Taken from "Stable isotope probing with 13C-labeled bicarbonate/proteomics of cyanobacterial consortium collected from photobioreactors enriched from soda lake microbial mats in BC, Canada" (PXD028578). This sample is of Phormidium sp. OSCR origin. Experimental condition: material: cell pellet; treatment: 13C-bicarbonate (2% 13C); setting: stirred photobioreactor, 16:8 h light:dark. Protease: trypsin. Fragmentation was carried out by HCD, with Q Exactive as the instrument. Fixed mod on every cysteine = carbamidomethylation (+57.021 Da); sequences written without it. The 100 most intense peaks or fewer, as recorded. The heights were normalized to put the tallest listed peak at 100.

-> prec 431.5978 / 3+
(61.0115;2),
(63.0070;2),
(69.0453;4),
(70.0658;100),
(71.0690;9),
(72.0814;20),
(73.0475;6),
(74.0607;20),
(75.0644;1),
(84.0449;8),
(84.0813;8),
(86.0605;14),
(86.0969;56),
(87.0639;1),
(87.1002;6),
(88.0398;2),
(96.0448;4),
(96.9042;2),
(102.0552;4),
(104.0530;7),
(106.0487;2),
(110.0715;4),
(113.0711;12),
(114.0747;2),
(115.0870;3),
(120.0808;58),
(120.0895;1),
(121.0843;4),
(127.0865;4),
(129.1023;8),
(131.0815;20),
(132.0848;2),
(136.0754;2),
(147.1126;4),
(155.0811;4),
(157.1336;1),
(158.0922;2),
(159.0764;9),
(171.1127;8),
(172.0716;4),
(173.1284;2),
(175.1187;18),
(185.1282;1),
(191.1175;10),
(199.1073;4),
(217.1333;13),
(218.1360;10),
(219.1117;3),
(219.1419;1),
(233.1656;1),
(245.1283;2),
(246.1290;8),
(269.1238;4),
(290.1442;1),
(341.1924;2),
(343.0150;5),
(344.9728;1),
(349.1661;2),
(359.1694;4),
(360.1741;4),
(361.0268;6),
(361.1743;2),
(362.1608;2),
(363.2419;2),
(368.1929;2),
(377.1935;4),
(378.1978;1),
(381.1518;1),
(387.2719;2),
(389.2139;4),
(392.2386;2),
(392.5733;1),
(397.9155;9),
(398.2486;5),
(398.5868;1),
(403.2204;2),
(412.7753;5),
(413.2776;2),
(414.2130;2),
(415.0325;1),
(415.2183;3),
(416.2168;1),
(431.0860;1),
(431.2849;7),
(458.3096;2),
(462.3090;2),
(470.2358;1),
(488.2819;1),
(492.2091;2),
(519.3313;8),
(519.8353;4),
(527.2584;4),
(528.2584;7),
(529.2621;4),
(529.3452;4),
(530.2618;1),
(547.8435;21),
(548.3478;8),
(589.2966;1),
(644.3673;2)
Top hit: TPGNVVALRPLR (99%)
Molecular formula: C57H101N19O15
Mass error: -0.7 ppm
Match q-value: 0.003
Observed mass: 1291.772 Da
Fragment annotation: [(70.0658, "imm(P)"), (71.0690, "imm(P) iso1"), (72.0814, "imm(V)"), (74.0607, "a1"), (75.0644, "a1 iso1"), (86.0969, "imm(L/I)"), (87.1002, "imm(L/I) iso1"), (127.0865, "PG-CO internal"), (155.0811, "PG internal"), (157.1336, "AL-CO internal"), (158.0922, "y1-NH3"), (171.1127, "a2"), (172.0716, "GN internal"), (175.1187, "y1"), (185.1282, "AL internal"), (199.1073, "b2"), (269.1238, "PGN internal"), (363.2419, "y6++"), (368.1929, "PGNV internal"), (397.9155, "y11+++"), (398.2486, "y11+++ iso1"), (398.5868, "y11+++ iso2"), (412.7753, "y7++"), (413.2776, "y7++ iso1"), (462.3090, "y8++"), (519.3313, "y9++"), (519.8353, "y9++ iso1"), (547.8435, "y10++"), (548.3478, "y10++ iso1")]